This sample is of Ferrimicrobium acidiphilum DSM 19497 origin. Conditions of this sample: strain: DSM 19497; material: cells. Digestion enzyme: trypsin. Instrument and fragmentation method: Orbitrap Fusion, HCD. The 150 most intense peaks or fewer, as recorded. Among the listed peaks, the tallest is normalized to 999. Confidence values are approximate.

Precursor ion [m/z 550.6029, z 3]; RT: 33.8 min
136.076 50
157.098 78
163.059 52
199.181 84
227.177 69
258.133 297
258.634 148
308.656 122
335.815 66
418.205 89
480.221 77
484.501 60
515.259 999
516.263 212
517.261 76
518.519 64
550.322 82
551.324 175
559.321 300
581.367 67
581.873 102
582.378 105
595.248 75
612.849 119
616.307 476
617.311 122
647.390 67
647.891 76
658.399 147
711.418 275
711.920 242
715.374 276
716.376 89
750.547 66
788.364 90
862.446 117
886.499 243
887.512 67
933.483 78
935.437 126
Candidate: GVVENMSAFVTPGGER
Probability correct: 90%
Molecular formula: C70H112N20O24S
Theoretical neutral mass: 1648.7879 Da
Mass error: -0.6 ppm
Explained intensity: 55%
Cleavages seen: 7 of 15
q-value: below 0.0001
Protein: Iron-sulfur cluster carrier protein (minD, A0A0D8FSW5)
Location: 278-293
Protein's organism: Ferrimicrobium acidiphilum
Order taken from the database: G1-V2, V3-S7, G13-R16
Explained peaks: [(418.21, "y4+"), (515.26, "y5+"), (258.13, "y5++"), (616.31, "y6+"), (308.66, "y6++"), (715.37, "y7+"), (862.45, "y8+"), (933.48, "y9+"), (157.10, "b2+"), (788.36, "b8+"), (935.44, "b9+"), (258.63, "y5++ iso1"), (516.26, "y5+ iso1"), (517.26, "y5+ iso2"), (617.31, "y6+ iso1"), (716.38, "y7+ iso1")]